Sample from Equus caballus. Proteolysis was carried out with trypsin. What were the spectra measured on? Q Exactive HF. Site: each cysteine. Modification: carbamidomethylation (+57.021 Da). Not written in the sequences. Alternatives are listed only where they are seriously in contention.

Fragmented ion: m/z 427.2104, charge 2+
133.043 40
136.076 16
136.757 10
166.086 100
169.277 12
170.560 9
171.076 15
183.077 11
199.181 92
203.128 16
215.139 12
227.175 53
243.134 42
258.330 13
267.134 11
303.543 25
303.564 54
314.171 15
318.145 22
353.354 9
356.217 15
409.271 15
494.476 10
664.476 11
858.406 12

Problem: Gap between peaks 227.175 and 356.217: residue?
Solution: The residue mass of glutamate (E) is 129.043, which matches the gap of 129.042.

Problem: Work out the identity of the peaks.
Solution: 166.09 y1+ +F, 267.13 y2+ +T, 227.18 b2+ +LL, 356.22 b3+ +E, 199.18 a2+, 215.14 internal-LE-CO, 243.13 internal-LE, 314.17 internal-LEA, 133.04 imm(C(cam))

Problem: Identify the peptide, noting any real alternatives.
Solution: LLEACTF
Confidence: strong

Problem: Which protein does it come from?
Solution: Serotransferrin (TF, P27425), residues 697 to 703 (other genes whose proteins hold it: 2).